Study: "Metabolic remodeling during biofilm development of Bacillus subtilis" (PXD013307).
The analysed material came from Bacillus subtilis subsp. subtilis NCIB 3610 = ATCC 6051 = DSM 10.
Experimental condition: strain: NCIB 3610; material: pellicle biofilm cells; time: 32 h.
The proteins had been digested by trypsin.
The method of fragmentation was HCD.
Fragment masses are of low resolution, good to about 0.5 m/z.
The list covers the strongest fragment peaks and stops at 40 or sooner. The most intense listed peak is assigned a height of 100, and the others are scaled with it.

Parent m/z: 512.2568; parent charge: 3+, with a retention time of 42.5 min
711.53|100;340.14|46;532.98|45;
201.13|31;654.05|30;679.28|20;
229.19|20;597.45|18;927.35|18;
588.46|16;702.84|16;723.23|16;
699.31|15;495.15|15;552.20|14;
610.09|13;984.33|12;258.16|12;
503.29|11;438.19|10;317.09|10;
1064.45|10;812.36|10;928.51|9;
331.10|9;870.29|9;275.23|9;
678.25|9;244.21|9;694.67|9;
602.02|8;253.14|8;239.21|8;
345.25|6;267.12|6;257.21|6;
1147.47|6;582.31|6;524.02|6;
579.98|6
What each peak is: {"y2": 275.23, "y3": 438.19, "y4": 552.20, "y5": 699.31, "y6": 812.36, "y7": 927.35, "y8": 1064.45, "y8^2": 532.98, "y9^2": 597.45, "y10^2": 654.05, "y11^2": 711.53, "b2": 229.19, "b6": 723.23, "b11^2": 694.67, "y2-H2O": 257.21, "y2-NH3": 258.16, "y9-H2O^2": 588.46, "a2": 201.13, "y7+i": 928.51}
Rank 1: IDIEHDLFNYQK, probability 99%
Elemental formula: C70H103N17O22
Monoisotopic mass: 1533.7464 Da
Intensity explained: 62%
Cleavages seen: 11 of 11
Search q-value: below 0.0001
Measured neutral mass: 1533.749 Da
Residues whose order the peaks leave open: none